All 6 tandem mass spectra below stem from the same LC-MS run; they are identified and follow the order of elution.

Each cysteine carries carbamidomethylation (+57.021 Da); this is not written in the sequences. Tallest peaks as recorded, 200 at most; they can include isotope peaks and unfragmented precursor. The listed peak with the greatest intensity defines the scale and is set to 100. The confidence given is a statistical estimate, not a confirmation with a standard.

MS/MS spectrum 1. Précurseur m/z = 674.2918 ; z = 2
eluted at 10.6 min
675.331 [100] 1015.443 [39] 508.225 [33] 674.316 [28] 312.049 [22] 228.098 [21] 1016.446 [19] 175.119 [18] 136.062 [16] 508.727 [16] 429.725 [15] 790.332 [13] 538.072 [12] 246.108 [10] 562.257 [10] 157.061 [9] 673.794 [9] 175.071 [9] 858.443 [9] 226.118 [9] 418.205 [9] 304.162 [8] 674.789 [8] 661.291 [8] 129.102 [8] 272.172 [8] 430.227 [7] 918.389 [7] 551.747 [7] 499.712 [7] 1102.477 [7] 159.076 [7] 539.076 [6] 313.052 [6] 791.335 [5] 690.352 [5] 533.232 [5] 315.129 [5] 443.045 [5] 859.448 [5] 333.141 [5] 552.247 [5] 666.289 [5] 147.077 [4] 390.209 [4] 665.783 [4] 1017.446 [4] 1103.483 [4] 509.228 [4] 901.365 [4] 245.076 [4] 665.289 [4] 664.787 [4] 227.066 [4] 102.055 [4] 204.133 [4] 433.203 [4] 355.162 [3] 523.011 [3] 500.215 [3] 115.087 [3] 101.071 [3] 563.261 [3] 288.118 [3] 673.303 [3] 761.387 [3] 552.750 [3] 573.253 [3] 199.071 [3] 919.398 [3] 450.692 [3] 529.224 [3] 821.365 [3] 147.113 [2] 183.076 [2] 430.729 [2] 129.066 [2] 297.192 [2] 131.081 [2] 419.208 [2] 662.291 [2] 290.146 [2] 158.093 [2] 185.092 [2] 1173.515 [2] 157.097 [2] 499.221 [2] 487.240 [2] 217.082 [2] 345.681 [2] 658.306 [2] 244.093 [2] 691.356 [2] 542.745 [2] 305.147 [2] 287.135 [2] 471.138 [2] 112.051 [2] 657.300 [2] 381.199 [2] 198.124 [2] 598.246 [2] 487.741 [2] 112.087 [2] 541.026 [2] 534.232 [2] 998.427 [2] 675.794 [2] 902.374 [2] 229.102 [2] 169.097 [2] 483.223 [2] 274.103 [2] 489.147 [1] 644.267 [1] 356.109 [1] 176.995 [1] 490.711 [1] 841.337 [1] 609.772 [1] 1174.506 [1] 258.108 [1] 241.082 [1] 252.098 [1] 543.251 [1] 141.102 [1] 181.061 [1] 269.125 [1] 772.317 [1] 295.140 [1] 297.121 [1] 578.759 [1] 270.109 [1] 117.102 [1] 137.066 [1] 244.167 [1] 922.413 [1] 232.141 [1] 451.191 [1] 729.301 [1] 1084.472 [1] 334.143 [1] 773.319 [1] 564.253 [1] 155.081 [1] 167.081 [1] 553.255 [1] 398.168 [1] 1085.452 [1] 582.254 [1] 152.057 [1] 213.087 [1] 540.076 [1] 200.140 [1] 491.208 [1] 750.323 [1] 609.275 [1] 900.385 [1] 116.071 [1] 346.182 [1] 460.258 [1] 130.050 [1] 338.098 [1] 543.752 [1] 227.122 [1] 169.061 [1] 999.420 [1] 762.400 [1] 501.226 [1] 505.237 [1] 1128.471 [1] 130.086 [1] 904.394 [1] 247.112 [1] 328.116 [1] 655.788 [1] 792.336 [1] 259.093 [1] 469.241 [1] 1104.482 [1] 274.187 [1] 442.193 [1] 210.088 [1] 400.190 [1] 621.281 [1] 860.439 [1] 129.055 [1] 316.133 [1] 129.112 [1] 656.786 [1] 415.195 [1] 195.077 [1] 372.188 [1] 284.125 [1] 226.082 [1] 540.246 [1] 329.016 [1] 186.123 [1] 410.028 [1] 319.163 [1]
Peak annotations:
* 175.12 = y1 +R
* 290.15 = y2 +D
* 418.21 = y3 +Q
* 533.23 = y4 +D
* 661.29 = y5 +Q
* 790.33 = y6 +E
* 918.39 = y7 +Q
* 1015.44 = y8 +P
* 508.23 = y8++
* 1102.48 = y9 +S
* 551.75 = y9++
* 1173.52 = y10 +A
* 175.07 = b2 +SS
* 246.11 = b3 +A
* 333.14 = b4 +S
* 158.09 = y1-NH3
* 400.19 = y3-H2O
* 644.27 = y5-NH3
* 772.32 = y6-H2O
* 900.39 = y7-H2O
* 901.37 = y7-NH3
* 450.69 = y7-H2O++
* 499.22 = y8-H2O++
* 499.71 = y8-NH3++
* 1084.47 = y9-H2O
* 1085.45 = y9-NH3
* 157.06 = b2-H2O
* 228.10 = b3-H2O
* 315.13 = b4-H2O
* 540.25 = b6-H2O
* 147.08 = a2
* 305.15 = a4
* 665.29 = precursor-H2O++
* 665.78 = precursor-NH3++
* 131.08 = SA-CO internal
* 157.10 = SP-CO internal
* 159.08 = SA internal
* 167.08 = SP-H2O internal
* 185.09 = SP internal
* 198.12 = PQ-CO internal
* 226.12 = PQ internal
* 244.09 = QD internal
* 258.11 = QE internal
* 355.16 = PQE internal
* 442.19 = SPQE internal
* 483.22 = PQEQ internal
* 598.25 = PQEQD internal
* 101.07 = Imm-Q
* 102.06 = Imm-E
* 112.09 = Imm-R-NH3
* 129.11 = Imm-R
* 227.12 = PQ internal 13C
* 229.10 = b3-H2O 13C
* 247.11 = b3 13C
* 316.13 = b4-H2O 13C
* 334.14 = b4 13C
* 419.21 = y3 13C
* 451.19 = y7-H2O++ 13C
* 500.22 = y8-NH3++ 13C
* 508.73 = y8++ 13C
* 509.23 = y8++ 13C2
* 534.23 = y4 13C
* 552.25 = y9++ 13C
* 552.75 = y9++ 13C2
* 553.26 = y9++ 13C3
* 662.29 = y5 13C
* 666.29 = precursor-NH3++ 13C
* 773.32 = y6-H2O 13C
* 791.34 = y6 13C
* 792.34 = y6 13C2
* 902.37 = y7-NH3 13C
* 919.40 = y7 13C
* 1016.45 = y8 13C
* 1017.45 = y8 13C2
* 1103.48 = y9 13C
* 1104.48 = y9 13C2
Top hit: SSASPQEQDQDR, very strong

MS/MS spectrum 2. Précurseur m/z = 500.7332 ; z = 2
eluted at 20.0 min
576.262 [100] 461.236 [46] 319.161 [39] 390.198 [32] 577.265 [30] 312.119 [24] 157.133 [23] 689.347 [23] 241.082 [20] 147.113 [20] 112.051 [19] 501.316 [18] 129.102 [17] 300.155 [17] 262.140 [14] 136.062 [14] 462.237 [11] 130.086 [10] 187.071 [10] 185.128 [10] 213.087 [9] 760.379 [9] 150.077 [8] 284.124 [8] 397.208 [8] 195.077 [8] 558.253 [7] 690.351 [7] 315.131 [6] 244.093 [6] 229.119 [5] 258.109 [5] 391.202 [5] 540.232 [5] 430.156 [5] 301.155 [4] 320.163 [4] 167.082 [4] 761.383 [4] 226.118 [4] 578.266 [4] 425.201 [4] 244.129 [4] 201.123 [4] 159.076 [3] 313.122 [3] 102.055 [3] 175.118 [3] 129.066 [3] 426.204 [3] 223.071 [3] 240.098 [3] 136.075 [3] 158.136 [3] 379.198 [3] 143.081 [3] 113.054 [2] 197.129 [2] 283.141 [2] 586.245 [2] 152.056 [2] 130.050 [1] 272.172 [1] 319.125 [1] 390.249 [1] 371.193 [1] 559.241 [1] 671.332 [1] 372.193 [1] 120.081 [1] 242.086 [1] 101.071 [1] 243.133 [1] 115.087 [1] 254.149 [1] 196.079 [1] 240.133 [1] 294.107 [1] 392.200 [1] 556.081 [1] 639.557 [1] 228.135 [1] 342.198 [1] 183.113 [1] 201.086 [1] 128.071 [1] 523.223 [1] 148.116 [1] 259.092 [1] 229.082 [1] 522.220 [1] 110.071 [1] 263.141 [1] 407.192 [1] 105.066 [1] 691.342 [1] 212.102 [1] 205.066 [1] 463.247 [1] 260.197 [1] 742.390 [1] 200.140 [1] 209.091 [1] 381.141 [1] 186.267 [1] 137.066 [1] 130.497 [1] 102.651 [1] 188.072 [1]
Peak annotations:
* 147.11 = y1 +K
* 262.14 = y2 +D
* 319.16 = y3 +G
* 390.20 = y4 +A
* 461.24 = y5 +A
* 576.26 = y6 +D
* 689.35 = y7 +L
* 760.38 = y8 +A
* 241.08 = b2 +(-17.03)-QE
* 312.12 = b3 +A
* 425.20 = b4 +L
* 540.23 = b5 +D
* 129.10 = y1-H2O
* 130.09 = y1-NH3
* 244.13 = y2-H2O
* 558.25 = y6-H2O
* 559.24 = y6-NH3
* 671.33 = y7-H2O
* 223.07 = b2-H2O
* 294.11 = b3-H2O
* 407.19 = b4-H2O
* 522.22 = b5-H2O
* 213.09 = a2
* 284.12 = a3
* 397.21 = a4
* 115.09 = AA-CO internal
* 129.07 = AG internal
* 143.08 = AA internal
* 157.13 = AL-CO internal
* 159.08 = DA-CO internal
* 185.13 = AL internal
* 187.07 = DA internal
* 201.09 = EA internal
* 201.12 = LD-CO internal
* 229.12 = LD internal
* 244.09 = AGD internal
* 258.11 = DAA internal
* 300.16 = ALD internal
* 315.13 = DAAG internal
* 371.19 = ALDA internal
* 101.07 = Imm-Q
* 102.06 = Imm-E
* 148.12 = y1 13C
* 158.14 = AL-CO internal 13C
* 242.09 = b2 13C
* 263.14 = y2 13C
* 313.12 = b3 13C
* 320.16 = y3 13C
* 391.20 = y4 13C
* 462.24 = y5 13C
* 577.27 = y6 13C
* 578.27 = y6 13C2
* 690.35 = y7 13C
* 761.38 = y8 13C
Top hit: (-17.03)-QEALDAAGDK, very strong

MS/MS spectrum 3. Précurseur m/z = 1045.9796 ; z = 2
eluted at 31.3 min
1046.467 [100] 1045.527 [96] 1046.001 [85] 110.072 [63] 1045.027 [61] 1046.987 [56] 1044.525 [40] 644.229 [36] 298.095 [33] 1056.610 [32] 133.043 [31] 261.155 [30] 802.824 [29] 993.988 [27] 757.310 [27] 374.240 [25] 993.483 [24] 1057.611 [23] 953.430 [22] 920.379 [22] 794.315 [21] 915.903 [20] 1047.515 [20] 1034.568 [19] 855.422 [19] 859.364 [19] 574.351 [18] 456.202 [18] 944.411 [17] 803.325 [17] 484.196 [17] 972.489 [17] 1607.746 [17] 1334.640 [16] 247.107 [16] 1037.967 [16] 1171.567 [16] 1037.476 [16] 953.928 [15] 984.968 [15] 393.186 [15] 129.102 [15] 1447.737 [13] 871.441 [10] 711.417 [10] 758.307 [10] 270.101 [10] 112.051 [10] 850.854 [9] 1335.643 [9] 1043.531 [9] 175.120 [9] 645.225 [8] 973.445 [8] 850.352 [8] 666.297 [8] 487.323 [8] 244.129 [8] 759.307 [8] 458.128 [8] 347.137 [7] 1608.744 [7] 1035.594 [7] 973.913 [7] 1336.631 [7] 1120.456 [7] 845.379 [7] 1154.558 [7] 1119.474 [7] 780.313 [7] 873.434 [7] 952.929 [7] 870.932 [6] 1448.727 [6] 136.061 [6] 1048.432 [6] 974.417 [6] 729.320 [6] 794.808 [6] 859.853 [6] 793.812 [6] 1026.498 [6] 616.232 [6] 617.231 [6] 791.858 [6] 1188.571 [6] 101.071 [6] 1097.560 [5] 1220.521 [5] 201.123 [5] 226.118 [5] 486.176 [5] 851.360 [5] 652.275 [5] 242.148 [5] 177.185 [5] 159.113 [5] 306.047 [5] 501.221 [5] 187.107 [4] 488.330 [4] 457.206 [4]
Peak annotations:
* 261.16 = y2 +NK
* 374.24 = y3 +L
* 487.32 = y4 +L
* 574.35 = y5 +S
* 711.42 = y6 +H
* 871.44 = y7 +C
* 972.49 = y8 +T
* 1043.53 = y9 +A
* 1171.57 = y10 +Q
* 1334.64 = y11 +Y
* 1447.74 = y12 +L
* 1607.75 = y13 +C
* 952.93 = y15++ +CH
* 187.11 = b2 +SV
* 347.14 = b3 +C
* 484.20 = b4 +H
* 644.23 = b5 +C
* 757.31 = b6 +L
* 920.38 = b7 +Y
* 1048.43 = b8 +Q
* 1119.47 = b9 +A
* 1220.52 = b10 +T
* 802.82 = b13++ +CHS
* 859.36 = b14++ +L
* 915.90 = b15++ +L
* 129.10 = y1-H2O
* 244.13 = y2-NH3
* 1026.50 = y9-NH3
* 1154.56 = y10-NH3
* 944.41 = y15-NH3++
* 793.81 = b13-H2O++
* 794.32 = b13-NH3++
* 850.35 = b14-H2O++
* 850.85 = b14-NH3++
* 159.11 = a2
* 456.20 = a4
* 616.23 = a5
* 729.32 = a6
* 1037.48 = precursor-NH3++
* 201.12 = SL internal
* 270.10 = CH-CO internal
* 298.10 = CH internal
* 458.13 = CHC internal
* 486.18 = TCHS internal
* 101.07 = Imm-Q
* 110.07 = Imm-H
* 133.04 = Imm-C(cam)
* 457.21 = a4 13C
* 488.33 = y4 13C
* 758.31 = b6 13C
* 759.31 = b6 13C2
* 803.33 = b13++ 13C
* 851.36 = b14-NH3++ 13C
* 1335.64 = y11 13C
* 1608.74 = y13 13C
Top hit: SVCHCLYQATCHSLLNK, very strong

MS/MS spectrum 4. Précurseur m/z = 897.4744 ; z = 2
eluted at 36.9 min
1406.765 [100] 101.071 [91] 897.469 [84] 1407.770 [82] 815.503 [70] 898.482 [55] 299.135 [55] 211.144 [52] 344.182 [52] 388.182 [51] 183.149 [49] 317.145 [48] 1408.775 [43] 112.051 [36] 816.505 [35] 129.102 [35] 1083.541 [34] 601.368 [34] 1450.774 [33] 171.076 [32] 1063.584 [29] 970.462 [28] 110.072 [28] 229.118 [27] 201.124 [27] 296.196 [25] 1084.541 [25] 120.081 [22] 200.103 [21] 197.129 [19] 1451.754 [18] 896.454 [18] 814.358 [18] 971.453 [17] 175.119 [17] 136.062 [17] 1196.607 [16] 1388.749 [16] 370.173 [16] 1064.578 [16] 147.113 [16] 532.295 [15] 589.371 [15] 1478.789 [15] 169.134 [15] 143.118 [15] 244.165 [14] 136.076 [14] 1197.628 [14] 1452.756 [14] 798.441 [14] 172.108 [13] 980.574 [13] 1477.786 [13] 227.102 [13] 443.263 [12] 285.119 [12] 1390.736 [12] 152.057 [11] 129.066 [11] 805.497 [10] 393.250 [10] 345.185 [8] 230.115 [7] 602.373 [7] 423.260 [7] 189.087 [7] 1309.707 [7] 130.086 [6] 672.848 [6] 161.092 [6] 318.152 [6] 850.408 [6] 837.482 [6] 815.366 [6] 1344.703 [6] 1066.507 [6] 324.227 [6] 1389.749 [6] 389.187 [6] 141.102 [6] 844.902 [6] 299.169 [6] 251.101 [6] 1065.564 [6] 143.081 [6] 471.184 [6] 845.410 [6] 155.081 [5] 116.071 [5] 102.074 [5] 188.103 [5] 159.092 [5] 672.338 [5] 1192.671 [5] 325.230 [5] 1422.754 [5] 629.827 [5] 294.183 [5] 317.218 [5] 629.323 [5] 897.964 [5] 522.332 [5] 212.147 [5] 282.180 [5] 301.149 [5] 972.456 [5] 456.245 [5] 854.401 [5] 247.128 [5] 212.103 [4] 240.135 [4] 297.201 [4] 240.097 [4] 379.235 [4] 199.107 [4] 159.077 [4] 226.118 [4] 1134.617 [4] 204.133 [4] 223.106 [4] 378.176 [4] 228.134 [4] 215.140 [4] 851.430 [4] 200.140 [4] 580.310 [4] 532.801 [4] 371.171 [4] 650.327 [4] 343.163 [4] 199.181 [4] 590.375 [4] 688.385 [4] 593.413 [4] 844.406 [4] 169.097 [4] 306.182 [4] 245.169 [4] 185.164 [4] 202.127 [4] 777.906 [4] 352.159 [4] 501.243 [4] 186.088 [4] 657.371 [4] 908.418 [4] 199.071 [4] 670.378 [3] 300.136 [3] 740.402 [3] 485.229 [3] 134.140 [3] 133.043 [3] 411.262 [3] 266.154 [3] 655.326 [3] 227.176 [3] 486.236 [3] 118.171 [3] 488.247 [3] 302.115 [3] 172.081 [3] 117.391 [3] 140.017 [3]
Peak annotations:
* 247.13 = y2 +LD
* 344.18 = y3 +P
* 814.36 = y8
* 970.46 = y9 +R
* 1083.54 = y10 +I
* 1309.71 = y12 +LI
* 1406.77 = y13 +P
* 1477.79 = y14 +A
* 189.09 = b2 +ST
* 317.15 = b3 +Q
* 388.18 = b4 +A
* 1192.67 = b11
* 1450.77 = b14 +SGN
* 229.12 = y2-H2O
* 1066.51 = y10-NH3
* 1388.75 = y13-H2O
* 171.08 = b2-H2O
* 299.14 = b3-H2O
* 370.17 = b4-H2O
* 580.31 = b6-H2O
* 161.09 = a2
* 897.47 = precursor++
* 282.18 = APL internal
* 301.15 = TQA internal
* 324.23 = PLI internal
* 471.18 = PDSGN internal
* 593.41 = PLIIR internal
* 101.07 = Imm-Q
* 102.07 = Imm-Q 13C
* 172.08 = b2-H2O 13C
* 300.14 = b3-H2O 13C
* 318.15 = b3 13C
* 345.19 = y3 13C
* 389.19 = b4 13C
* 815.37 = y8 13C
* 897.96 = precursor++ 13C
* 1084.54 = y10 13C
* 1389.75 = y13-H2O 13C
* 1407.77 = y13 13C
* 1408.78 = y13 13C2
* 1478.79 = y14 13C
Top hit: STQAPLIIRPDSGNPLD, very strong

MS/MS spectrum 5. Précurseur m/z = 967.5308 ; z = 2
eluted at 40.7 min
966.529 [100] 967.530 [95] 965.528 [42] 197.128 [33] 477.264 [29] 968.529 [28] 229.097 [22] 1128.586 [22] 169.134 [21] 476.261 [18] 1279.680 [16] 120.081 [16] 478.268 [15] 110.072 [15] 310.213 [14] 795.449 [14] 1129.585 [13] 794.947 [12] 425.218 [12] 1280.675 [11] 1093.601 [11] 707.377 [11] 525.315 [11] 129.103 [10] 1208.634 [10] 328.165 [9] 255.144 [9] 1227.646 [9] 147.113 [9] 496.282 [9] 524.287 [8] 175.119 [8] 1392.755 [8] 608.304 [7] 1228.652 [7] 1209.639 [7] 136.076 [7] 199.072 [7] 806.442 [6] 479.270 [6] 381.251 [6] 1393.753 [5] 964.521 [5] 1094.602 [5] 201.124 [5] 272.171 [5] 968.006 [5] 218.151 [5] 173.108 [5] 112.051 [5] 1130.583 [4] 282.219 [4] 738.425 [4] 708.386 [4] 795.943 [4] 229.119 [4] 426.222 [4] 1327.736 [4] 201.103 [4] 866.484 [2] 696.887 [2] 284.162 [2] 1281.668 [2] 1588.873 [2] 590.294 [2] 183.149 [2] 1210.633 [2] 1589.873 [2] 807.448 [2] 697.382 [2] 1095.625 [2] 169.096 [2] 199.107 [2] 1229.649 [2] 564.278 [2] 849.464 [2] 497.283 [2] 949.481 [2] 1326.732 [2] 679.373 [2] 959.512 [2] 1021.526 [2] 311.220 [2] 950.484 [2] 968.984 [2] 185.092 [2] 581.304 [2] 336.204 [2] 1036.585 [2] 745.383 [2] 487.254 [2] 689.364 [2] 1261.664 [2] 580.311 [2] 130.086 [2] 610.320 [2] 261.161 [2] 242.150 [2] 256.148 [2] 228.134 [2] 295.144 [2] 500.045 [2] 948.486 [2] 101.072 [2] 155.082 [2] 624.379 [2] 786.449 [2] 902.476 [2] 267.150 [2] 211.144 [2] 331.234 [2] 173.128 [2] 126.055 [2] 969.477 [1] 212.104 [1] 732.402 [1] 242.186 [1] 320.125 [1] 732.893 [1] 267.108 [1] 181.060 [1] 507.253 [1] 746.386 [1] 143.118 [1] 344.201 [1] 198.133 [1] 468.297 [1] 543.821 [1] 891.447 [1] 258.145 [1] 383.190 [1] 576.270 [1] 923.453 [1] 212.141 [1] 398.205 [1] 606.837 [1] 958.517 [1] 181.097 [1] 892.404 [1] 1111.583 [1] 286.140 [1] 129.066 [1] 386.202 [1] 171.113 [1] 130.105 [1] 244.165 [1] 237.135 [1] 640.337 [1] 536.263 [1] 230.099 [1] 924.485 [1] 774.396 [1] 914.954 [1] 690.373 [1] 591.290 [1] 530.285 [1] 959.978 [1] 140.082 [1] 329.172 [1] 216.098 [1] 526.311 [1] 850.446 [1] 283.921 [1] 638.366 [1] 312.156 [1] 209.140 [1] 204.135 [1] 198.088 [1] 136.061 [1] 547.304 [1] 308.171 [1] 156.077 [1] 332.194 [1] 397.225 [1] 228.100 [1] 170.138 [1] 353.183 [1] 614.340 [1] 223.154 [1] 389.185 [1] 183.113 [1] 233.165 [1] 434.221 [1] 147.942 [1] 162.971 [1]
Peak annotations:
* 147.11 = y1 +K
* 218.15 = y2 +A
* 331.23 = y3 +I
* 468.30 = y4 +H
* 525.32 = y5 +G
* 624.38 = y6 +V
* 738.43 = y7 +N
* 866.48 = y8 +Q
* 1036.59 = y10 +GI
* 1093.60 = y11 +G
* 547.30 = y11++
* 1208.63 = y12 +D
* 1279.68 = y13 +A
* 640.34 = y13++
* 1392.76 = y14 +I
* 696.89 = y14++
* 1588.87 = y16 +PV
* 794.95 = y16++
* 129.10 = y1-H2O
* 130.09 = y1-NH3
* 201.12 = y2-NH3
* 849.46 = y8-NH3
* 1261.66 = y13-H2O
* 229.10 = b2-H2O
* 328.17 = b3-H2O
* 425.22 = b4-H2O
* 524.29 = b5-H2O
* 850.45 = b17-NH3++
* 958.52 = precursor-H2O++
* 967.53 = precursor++
* 228.13 = GGI internal
* 308.17 = GHI internal
* 310.21 = PVI internal
* 381.25 = PVIA internal
* 101.07 = Imm-Q
* 110.07 = Imm-H
* 120.08 = Imm-F
* 130.11 = y1-H2O 13C
* 230.10 = b2-H2O 13C
* 311.22 = PVI internal 13C
* 426.22 = b4-H2O 13C
* 795.45 = y16++ 13C
* 795.94 = y16++ 13C2
* 1094.60 = y11 13C
* 1209.64 = y12 13C
* 1210.63 = y12 13C2
* 1280.68 = y13 13C
* 1281.67 = y13 13C2
* 1393.75 = y14 13C
* 1589.87 = y16 13C
Top hit: (+42.01)-FGVPVIADGGIQNVGHIAK, very strong

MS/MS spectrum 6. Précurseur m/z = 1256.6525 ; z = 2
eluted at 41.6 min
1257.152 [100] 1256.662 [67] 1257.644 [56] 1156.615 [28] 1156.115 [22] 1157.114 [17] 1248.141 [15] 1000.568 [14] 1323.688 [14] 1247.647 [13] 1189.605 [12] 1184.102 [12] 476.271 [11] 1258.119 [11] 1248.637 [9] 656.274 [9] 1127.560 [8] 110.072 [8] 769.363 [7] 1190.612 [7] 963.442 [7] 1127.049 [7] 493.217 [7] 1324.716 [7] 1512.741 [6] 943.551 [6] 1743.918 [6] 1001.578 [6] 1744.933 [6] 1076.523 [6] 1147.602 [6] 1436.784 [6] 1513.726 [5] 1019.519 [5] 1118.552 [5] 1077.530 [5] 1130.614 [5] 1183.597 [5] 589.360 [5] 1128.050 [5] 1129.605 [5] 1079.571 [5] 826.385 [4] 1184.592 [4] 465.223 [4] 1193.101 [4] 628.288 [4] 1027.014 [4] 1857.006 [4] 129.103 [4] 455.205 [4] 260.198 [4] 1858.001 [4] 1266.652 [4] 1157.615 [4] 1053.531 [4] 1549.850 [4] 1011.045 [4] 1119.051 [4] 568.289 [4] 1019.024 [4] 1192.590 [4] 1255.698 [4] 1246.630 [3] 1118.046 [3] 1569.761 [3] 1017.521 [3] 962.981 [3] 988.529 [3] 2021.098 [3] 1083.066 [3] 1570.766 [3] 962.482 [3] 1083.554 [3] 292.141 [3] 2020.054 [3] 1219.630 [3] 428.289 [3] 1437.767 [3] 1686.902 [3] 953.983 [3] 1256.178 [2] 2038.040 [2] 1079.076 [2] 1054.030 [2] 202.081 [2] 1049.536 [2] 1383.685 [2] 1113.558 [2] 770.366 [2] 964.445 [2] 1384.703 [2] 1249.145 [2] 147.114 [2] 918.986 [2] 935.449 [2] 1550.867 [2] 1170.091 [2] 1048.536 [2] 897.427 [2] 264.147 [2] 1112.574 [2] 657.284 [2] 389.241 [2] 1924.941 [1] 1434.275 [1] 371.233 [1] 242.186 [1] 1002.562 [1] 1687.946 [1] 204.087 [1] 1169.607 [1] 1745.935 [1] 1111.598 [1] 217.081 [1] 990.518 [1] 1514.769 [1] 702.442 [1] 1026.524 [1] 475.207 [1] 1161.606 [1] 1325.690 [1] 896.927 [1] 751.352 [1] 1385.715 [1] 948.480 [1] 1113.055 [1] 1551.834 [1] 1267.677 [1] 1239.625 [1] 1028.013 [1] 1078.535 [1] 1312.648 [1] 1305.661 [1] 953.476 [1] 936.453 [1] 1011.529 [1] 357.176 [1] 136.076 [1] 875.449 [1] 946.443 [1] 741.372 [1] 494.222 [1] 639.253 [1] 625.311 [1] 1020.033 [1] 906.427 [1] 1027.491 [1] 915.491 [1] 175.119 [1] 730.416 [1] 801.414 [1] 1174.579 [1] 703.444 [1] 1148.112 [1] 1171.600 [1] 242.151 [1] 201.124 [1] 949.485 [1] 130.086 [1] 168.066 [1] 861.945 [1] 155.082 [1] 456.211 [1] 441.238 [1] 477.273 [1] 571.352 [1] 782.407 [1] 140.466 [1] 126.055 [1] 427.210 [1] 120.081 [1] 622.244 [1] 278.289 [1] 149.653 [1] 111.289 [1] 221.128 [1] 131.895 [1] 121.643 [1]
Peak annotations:
* 147.11 = y1 +K
* 260.20 = y2 +L
* 389.24 = y3 +E
* 476.27 = y4 +S
* 589.36 = y5 +L
* 702.44 = y6 +L
* 943.55 = y9 +PGS
* 1000.57 = y10 +G
* 1129.61 = y11 +E
* 1266.65 = y12 +H
* 1323.69 = y13 +G
* 1436.78 = y14 +I
* 1549.85 = y15 +L
* 1686.90 = y16 +H
* 1743.92 = y17 +G
* 1857.01 = y18 +L
* 2020.05 = y19 +Y
* 1079.08 = y20++ +H
* 1156.12 = y22++ +PG
* 202.08 = b2 +SN
* 493.22 = b5 +PGH
* 656.27 = b6 +Y
* 769.36 = b7 +L
* 826.39 = b8 +G
* 963.44 = b9 +H
* 1076.52 = b10 +L
* 1189.61 = b11 +I
* 1246.63 = b12 +G
* 1383.69 = b13 +H
* 1512.74 = b14 +E
* 1569.76 = b15 +G
* 962.48 = b19++
* 1019.02 = b20++ +L
* 1127.05 = b22++ +SE
* 1183.60 = b23++ +L
* 129.10 = y1-H2O
* 130.09 = y1-NH3
* 242.19 = y2-H2O
* 371.23 = y3-H2O
* 571.35 = y5-H2O
* 1111.60 = y11-H2O
* 1112.57 = y11-NH3
* 1305.66 = y13-H2O
* 1147.60 = y22-NH3++
* 475.21 = b5-H2O
* 639.25 = b6-NH3
* 751.35 = b7-H2O
* 1171.60 = b11-H2O
* 896.93 = b18-H2O++
* 897.43 = b18-NH3++
* 953.48 = b19-H2O++
* 1053.53 = b21-H2O++
* 1118.05 = b22-H2O++
* 1118.55 = b22-NH3++
* 1174.58 = b23-H2O++
* 465.22 = a5
* 628.29 = a6
* 741.37 = a7
* 935.45 = a9
* 1048.54 = a10
* 1247.65 = precursor-H2O++
* 155.08 = PG internal
* 201.12 = SL internal
* 217.08 = SE internal
* 292.14 = PGH internal
* 455.21 = PGHY internal
* 568.29 = PGHYL internal
* 625.31 = PGHYLG internal
* 110.07 = Imm-H
* 136.08 = Imm-Y
* 456.21 = PGHY internal 13C
* 477.27 = y4 13C
* 494.22 = b5 13C
* 703.44 = y6 13C
* 770.37 = b7 13C
* 936.45 = a9 13C
* 953.98 = b19-H2O++ 13C
* 962.98 = b19++ 13C
* 964.45 = b9 13C
* 1001.58 = y10 13C
* 1019.52 = b20++ 13C
* 1049.54 = a10 13C
* 1054.03 = b21-H2O++ 13C
* 1077.53 = b10 13C
* 1078.54 = b10 13C2
* 1079.57 = y20++ 13C
* 1119.05 = b22-NH3++ 13C
* 1127.56 = b22++ 13C
* 1130.61 = y11 13C
* 1148.11 = y22-NH3++ 13C
* 1156.62 = y22++ 13C
* 1157.11 = y22++ 13C2
* 1157.62 = y22++ 13C3
* 1184.10 = b23++ 13C
* 1190.61 = b11 13C
* 1248.14 = precursor-H2O++ 13C
* 1248.64 = precursor-H2O++ 13C2
* 1249.15 = precursor-H2O++ 13C3
* 1570.77 = b15 13C
* 1744.93 = y17 13C
* 1745.94 = y17 13C2
* 1858.00 = y18 13C
Top hit: SNPGHYLGHLIGHEGPGSLLSELK, very strong

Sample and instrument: Taxonomy: Homo sapiens. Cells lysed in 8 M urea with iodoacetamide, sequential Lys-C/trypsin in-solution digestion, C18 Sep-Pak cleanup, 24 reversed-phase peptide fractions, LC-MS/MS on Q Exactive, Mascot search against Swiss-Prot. Sample conditions: run type: fraction series; strain: MHCC97H; material: cells; health: hepatocellular carcinoma; method: Q Exactive, data-dependent LC-MS/MS. Method used for fragmentation: HCD.